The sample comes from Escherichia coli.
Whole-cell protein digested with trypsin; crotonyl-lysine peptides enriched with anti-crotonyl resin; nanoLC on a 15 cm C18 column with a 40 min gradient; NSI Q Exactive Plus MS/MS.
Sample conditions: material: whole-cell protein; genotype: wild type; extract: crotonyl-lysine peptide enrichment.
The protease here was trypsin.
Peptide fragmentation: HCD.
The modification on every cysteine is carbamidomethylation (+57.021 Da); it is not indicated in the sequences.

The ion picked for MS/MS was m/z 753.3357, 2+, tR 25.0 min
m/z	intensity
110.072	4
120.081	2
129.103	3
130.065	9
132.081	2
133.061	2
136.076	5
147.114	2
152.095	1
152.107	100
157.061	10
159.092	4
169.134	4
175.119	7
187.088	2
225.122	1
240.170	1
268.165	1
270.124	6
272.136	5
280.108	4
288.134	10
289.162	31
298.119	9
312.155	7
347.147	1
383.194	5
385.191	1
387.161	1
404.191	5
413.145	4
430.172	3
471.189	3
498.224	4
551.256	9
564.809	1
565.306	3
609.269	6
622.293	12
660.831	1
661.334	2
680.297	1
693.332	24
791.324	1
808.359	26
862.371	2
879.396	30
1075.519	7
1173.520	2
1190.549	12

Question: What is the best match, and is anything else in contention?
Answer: EWDK[+68.0262]ADAAFDNR
Match confidence: 0.99

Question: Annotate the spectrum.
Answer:
- 120.081: immonium F
- 159.092: immonium W
- 175.119: y1
- 240.170: int K[+68.0262]A-CO
- 268.165: int K[+68.0262]A
- 272.136: y2-NH3
- 288.134: a2
- 289.162: y2
- 298.119: b2-H2O
- 312.155: int DK[+68.0262]
- 383.194: int DK[+68.0262]A
- 387.161: y3-NH3
- 404.191: y3
- 413.145: b3-H2O
- 551.256: y4
- 622.293: y5
- 693.332: y6
- 808.359: y7
- 862.371: y8-NH3
- 879.396: y8
- 1075.519: y9
- 1173.520: y10-NH3
- 1190.549: y10

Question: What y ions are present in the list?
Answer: y1, y2, y3, y4, y5, y6, y7, y8, y9 and y10.

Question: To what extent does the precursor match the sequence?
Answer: The error is -0.9 ppm, given a calculated m/z of 753.3364.

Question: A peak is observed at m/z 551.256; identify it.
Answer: At m/z 551.256 the ion is y4, which denotes the last 4 residues (FDNR), charge 1+.

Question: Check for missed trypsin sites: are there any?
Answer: There are none.